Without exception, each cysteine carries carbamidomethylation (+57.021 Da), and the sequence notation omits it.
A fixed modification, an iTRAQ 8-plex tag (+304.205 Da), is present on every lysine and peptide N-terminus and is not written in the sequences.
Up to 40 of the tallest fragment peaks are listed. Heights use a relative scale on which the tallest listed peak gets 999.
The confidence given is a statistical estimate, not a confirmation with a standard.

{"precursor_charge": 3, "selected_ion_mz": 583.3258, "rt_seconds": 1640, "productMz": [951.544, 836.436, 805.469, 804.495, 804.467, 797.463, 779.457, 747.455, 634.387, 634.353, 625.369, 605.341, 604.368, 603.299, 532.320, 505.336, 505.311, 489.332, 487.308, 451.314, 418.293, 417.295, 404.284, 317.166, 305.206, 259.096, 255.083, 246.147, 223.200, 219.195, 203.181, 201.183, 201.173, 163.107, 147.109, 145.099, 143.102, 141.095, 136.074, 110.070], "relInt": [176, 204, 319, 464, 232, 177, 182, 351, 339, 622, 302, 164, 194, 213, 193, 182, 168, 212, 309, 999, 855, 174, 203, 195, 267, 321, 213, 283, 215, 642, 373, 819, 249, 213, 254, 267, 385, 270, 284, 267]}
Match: LAN(+0.98)TMFNSLK, probability 0.80; LANTMFN(+0.98)SLK, probability 0.10; something else, probability 0.10
The doubt is over which residue is modified.
Measured neutral mass: 1746.956 Da
Fragment assignments, assuming the first:
418.29: b1
451.31: y1
489.33: b2
604.37: b3
747.46: y4-H2O
836.44: b5

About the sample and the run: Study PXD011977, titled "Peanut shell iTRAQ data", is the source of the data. Sample from Arachis hypogaea. Conditions of this sample: run type: fraction series; material: shell; extract: high-pH reversed-phase peptide fraction; itraq channels: mixed treatment conditions. Digested with trypsin. Instrument for these spectra: TripleTOF 5600.